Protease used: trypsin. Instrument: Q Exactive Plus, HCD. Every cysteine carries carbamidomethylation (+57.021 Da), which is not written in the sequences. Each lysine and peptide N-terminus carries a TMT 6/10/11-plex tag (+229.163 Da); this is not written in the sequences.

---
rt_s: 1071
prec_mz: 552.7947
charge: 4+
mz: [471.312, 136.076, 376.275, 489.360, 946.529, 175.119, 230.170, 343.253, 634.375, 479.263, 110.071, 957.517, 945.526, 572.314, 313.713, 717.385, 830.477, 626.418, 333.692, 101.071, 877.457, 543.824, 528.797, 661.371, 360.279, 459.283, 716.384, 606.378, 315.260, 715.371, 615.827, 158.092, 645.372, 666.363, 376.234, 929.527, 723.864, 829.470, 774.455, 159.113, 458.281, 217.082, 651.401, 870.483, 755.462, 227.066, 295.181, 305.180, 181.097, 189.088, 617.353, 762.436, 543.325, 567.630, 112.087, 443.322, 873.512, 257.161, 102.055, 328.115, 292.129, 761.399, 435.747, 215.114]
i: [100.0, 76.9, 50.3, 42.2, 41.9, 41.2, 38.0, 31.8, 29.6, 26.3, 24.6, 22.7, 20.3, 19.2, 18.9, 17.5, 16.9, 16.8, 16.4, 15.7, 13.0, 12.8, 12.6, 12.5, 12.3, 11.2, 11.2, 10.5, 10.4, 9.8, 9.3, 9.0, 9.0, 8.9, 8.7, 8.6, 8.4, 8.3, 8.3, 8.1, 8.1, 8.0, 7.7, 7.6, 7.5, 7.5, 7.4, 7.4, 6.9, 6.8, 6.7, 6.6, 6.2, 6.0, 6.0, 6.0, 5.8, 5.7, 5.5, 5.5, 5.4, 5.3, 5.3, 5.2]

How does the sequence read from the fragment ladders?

The neutral mass is 2207.150 Da for the 4+ precursor at m/z 552.7947.

y series, reading in from the C-terminus, initial value water plus a proton (19.018):
y1 376.275: +357.257 = K(+229.16)
y2 489.360: +113.085 = L/I
y3 626.418: +137.058 = H
y4 755.462: +129.044 = E
y5 870.483: +115.021 = D
y6 957.517: +87.034 = S
Step from the final y ion to the whole peptide (MH+): 1250.64 = a stretch that the mass alone does not identify

The b ladder begins at 1.007 (a proton) and is read from the N-terminus:
b1 343.253: +342.246 = L/I with the terminal +229.16
b2 471.312: +128.059 = Q
b3 634.375: +163.063 = Y
b4 762.436: +128.061 = Q
b5 877.457: +115.021 = D

From b 877.457, y 957.517 and the neutral mass: 374.19 = a stretch that the mass alone does not identify

So far the sequence reads LQYQD[374.19 Da]SDEHLK, with masses in place of the unread parts. L stands for leucine or isoleucine, which have the same mass.

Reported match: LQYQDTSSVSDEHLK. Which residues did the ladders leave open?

Gap 374.19 -> TSSV (374.180)
Peptide mass: 2207.148 Da (calculated).

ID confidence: 0.99
Fragment matches:
y1 +K	376.275
y2 +L	489.360
y3 +H	626.418
y3++	313.713
y4 +E	755.462
y5 +D	870.483
y5++	435.747
y6 +S	957.517
y6++	479.263
y7++ +V	528.797
y8++ +S	572.314
y9++ +S	615.827
y11++ +DT	723.864
b1 +L	343.253
b2 +Q	471.312
b3 +Y	634.375
b4 +Q	762.436
b5 +D	877.457
b3-NH3	617.353
a1	315.260
a2	443.322
a3	606.378
int. TS	189.088
int. DT	217.082
int. QY	292.129
imm Q	101.071
imm E	102.055
imm H	110.071
imm Y	136.076
tag ion	230.170